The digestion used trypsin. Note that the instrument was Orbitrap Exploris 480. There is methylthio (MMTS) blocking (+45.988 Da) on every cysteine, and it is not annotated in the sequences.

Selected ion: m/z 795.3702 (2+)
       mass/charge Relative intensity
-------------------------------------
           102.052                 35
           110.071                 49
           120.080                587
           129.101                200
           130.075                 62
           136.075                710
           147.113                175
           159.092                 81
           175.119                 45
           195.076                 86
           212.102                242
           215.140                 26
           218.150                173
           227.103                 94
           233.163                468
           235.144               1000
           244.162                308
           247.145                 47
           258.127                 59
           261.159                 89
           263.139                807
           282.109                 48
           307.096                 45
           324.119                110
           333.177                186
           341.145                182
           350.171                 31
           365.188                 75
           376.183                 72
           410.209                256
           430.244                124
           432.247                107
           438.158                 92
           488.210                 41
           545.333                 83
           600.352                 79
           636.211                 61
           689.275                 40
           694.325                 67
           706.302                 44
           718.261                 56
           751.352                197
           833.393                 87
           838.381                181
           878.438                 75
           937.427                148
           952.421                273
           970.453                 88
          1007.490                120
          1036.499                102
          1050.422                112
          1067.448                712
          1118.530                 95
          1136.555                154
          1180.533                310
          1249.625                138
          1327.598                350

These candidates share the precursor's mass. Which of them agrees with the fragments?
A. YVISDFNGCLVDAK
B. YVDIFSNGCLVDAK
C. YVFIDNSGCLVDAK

Choice C (YVFIDNSGCLVDAK).

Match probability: 0.99
Peak labels:
120.080: imm. F
129.101: y1-H2O
136.075: imm. Y
147.113: y1
218.150: y2
233.163: int FI-CO
235.144: a2
247.145: int VF
261.159: int FI
263.139: b2
333.177: y3
410.209: b3
432.247: y4
545.333: y5
694.325: y6
751.352: y7
838.381: y8
952.421: y9
1050.422: y10-NH3
1067.448: y10
1180.533: y11
1327.598: y12